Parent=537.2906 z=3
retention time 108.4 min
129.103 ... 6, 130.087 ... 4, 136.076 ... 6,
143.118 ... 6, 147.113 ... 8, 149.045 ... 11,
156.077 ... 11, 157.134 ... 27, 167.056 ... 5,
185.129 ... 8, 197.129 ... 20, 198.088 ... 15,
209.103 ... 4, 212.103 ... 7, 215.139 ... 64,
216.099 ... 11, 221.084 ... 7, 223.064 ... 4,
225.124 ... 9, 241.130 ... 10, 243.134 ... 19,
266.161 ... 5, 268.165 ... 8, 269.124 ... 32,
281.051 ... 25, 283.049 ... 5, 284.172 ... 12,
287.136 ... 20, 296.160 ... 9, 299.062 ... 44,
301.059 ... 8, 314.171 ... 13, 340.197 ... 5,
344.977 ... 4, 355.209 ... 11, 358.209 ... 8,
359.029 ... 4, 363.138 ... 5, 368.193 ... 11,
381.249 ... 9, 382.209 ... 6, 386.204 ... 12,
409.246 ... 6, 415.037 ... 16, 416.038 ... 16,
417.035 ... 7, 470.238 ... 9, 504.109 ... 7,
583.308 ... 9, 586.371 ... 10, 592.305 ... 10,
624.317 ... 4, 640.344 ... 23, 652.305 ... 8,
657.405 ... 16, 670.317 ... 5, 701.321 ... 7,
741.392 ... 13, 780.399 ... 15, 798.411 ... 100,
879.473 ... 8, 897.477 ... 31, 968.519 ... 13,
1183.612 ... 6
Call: ELAIGGTAVGTGLN[+0.9840]AHK
Estimated confidence: confident
Modified residues: deamidation on N14 | Molecular formula: C69H116N20O24 | Monoisotopic mass: 1608.8471 Da | Error: +1.8 ppm | Bond coverage: 12 of 16 | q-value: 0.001 | Order not fixed by the main ion series: E1-L2, G5-T7, G12-L13
Labelled peaks: 147.113 -> y1; 284.172 -> y2; 355.209 -> y3; 470.238 -> y4; 640.344 -> y6; 741.392 -> y7; 798.411 -> y8; 897.477 -> y9; 968.519 -> y10; 1183.612 -> y13; 592.305 -> y13++; 243.134 -> b2; 314.171 -> b3; 129.103 -> y1-H2O; 130.087 -> y1-NH3; 266.161 -> y2-H2O; 780.399 -> y8-H2O; 879.473 -> y9-H2O; 583.308 -> y13-H2O++; 225.124 -> b2-H2O; 296.160 -> b3-H2O; 409.246 -> b4-H2O; 215.139 -> a2; 157.134 -> int(LA-CO); 185.129 -> int(LA); 198.088 -> int(GGT-H2O); 209.103 -> int(AH); 216.099 -> int(GGT); 287.136 -> int(GGTA)

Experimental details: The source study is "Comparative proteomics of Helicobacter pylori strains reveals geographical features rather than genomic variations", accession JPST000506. Sample details: organism: Helicobacter pylori. For digestion, trypsin was used.